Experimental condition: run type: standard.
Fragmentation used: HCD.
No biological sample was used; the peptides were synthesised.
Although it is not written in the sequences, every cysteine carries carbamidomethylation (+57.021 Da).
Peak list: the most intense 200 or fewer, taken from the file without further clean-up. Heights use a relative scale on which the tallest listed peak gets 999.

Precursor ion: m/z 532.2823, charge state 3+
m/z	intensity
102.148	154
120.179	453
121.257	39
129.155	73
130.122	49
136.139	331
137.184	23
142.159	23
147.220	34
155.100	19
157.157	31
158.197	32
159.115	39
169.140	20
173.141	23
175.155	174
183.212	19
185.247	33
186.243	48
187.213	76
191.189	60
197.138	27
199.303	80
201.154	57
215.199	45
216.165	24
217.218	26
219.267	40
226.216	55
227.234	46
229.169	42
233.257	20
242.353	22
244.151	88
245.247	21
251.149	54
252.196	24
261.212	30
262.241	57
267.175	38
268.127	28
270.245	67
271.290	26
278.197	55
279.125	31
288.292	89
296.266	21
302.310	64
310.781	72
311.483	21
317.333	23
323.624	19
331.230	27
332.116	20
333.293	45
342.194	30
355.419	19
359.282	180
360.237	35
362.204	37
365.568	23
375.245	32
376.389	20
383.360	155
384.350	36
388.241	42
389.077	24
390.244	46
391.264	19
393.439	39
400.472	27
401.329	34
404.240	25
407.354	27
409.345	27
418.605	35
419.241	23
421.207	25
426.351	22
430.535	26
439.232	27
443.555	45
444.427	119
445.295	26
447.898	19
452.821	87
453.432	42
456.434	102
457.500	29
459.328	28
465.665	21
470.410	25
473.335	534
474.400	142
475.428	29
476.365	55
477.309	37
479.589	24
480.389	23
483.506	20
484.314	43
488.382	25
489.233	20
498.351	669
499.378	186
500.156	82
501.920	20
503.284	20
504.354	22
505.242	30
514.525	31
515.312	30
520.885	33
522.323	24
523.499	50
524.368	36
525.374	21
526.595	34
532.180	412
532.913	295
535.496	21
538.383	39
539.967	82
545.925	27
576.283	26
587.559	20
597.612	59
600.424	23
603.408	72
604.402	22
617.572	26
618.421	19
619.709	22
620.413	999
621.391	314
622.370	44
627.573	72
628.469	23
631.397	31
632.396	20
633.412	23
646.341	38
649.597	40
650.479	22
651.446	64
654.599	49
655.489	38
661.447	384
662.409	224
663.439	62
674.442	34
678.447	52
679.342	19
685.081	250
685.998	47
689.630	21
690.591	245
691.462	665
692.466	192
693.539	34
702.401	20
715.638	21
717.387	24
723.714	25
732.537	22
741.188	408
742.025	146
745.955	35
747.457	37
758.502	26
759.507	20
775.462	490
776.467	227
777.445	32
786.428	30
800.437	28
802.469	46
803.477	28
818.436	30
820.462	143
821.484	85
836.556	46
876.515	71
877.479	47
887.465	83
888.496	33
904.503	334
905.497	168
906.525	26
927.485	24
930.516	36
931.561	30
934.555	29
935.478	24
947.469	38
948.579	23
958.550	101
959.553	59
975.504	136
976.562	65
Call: RILDYNEAFNALR
How sure: 60%
Neutral mass: 1593.825 Da
Fragment ions: b8 (975.504)